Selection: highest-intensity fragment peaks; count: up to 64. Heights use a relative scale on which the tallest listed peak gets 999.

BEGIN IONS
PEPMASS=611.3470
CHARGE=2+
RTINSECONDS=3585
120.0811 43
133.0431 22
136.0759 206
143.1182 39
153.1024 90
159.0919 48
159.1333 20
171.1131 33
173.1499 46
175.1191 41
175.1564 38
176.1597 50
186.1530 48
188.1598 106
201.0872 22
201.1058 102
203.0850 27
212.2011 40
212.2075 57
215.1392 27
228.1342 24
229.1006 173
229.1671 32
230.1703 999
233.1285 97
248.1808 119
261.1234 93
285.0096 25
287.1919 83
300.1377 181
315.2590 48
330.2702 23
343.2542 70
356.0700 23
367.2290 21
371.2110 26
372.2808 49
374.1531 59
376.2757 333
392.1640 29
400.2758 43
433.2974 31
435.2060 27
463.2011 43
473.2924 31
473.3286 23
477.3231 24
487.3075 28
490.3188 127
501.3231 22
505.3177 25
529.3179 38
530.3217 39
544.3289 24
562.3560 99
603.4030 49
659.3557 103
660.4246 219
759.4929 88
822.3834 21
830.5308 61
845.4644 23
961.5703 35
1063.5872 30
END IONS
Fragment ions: 136.0759 Imm-Y; 228.1342 internal AVG; 230.1703 tag ion; 233.1285 a2; 261.1234 b2; 300.1377 internal PMA; 374.1531 b3-18; 376.2757 y1; 392.1640 b3; 435.2060 a4; 463.2011 b4; 473.2924 y2-17; 490.3188 y2; 603.4030 y3; 660.4246 y4; 759.4929 y5; 830.5308 y6; 961.5703 y7
Top candidate: YPMAVGLNK(tmt)
Confidence in the match: 0.99
PTMs: a TMT 6/10/11-plex tag on K9
Precursor error: +0.3 ppm
Explained intensity: 55%
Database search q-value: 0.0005
Measured neutral mass: 1220.679 Da

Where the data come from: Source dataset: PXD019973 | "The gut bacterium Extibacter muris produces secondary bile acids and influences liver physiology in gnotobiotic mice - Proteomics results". Sample source (organism): Mus musculus. Sample conditions: material: liver. Protease used: trypsin. Spectrometer: Q Exactive HF.